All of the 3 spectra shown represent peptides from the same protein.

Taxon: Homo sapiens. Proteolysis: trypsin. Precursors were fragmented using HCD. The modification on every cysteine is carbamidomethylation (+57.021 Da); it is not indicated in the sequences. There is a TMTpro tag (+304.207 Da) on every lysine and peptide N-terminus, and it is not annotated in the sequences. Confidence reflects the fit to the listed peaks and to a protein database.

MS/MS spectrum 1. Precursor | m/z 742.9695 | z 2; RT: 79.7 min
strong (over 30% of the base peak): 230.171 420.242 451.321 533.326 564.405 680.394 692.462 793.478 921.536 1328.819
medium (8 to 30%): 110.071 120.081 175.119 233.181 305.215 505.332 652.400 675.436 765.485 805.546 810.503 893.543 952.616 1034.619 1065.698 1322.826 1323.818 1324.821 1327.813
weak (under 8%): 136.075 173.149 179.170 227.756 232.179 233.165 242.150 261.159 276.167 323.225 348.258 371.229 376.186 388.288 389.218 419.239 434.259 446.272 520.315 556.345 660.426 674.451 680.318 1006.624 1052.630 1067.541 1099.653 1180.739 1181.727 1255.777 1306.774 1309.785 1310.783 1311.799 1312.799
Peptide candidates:
1. DIFLQLK [confident]
Assigned peaks:
- 120.081: imm(F)
- 233.165: IF-CO internal
- 242.150: LQ internal
- 261.159: IF internal
- 305.215: whole tag
- 389.218: FLQ internal
- 420.242: b1
- 451.321: y1
- 505.332: a2
- 533.326: b2
- 564.405: y2
- 652.400: a3
- 674.451: y3-H2O
- 675.436: y3-NH3
- 680.394: b3
- 692.462: y3
- 765.485: a4
- 793.478: b4
- 805.546: y4
- 893.543: a5
- 921.536: b5
- 952.616: y5
- 1006.624: a6
- 1034.619: b6
- 1065.698: y6

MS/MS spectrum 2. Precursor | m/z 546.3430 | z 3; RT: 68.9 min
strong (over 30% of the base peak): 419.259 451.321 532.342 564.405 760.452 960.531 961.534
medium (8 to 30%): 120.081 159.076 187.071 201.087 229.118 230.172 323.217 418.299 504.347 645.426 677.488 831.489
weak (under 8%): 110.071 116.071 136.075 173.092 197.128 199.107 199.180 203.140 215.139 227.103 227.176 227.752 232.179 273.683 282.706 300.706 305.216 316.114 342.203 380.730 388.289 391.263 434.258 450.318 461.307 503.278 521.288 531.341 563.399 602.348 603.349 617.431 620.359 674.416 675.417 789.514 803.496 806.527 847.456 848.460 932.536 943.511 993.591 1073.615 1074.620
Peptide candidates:
1. NLIDAEIIK [confident]
Assigned peaks:
- 159.076: DA-CO internal
- 173.092: AE-CO internal
- 187.071: DA internal
- 199.180: LI-CO internal
- 201.087: AE internal
- 227.176: LI internal
- 229.118: ID internal
- 282.706: y2^2
- 305.216: whole tag
- 316.114: DAE internal
- 342.203: LID internal
- 391.263: a1
- 419.259: b1
- 451.321: y1
- 504.347: a2
- 532.342: b2
- 564.405: y2
- 617.431: a3
- 645.426: b3
- 677.488: y3
- 760.452: b4
- 803.496: a5
- 806.527: y4
- 831.489: b5
- 932.536: a6
- 943.511: b6-NH3
- 960.531: b6
- 1073.615: b7

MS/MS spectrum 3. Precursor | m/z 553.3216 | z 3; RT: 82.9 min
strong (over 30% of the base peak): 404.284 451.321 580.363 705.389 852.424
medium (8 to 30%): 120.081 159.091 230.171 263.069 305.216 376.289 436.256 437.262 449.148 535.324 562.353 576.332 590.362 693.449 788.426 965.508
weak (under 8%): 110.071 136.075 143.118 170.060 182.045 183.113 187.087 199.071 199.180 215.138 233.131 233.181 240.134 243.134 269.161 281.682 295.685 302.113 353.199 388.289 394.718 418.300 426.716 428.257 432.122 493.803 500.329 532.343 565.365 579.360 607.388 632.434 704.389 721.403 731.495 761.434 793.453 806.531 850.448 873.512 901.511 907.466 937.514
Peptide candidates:
1. VWDM(ox)LLEK [confident]
Assigned peaks:
- 159.091: imm(W)
- 215.138: LE-CO internal
- 243.134: LE internal
- 263.069: DM(ox) internal
- 281.682: y2-H2O^2
- 302.113: WD internal
- 305.216: whole tag
- 376.289: a1
- 404.284: b1
- 449.148: WDM(ox) internal
- 451.321: y1
- 562.353: y2-H2O
- 580.363: y2
- 590.362: b2
- 693.449: y3
- 705.389: b3
- 788.426: b4-CH4SO
- 806.531: y4
- 852.424: b4
- 901.511: b5-CH4SO
- 937.514: a5
- 965.508: b5

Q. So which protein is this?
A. Kinetochore-associated protein 1 (KNTC1, P50748).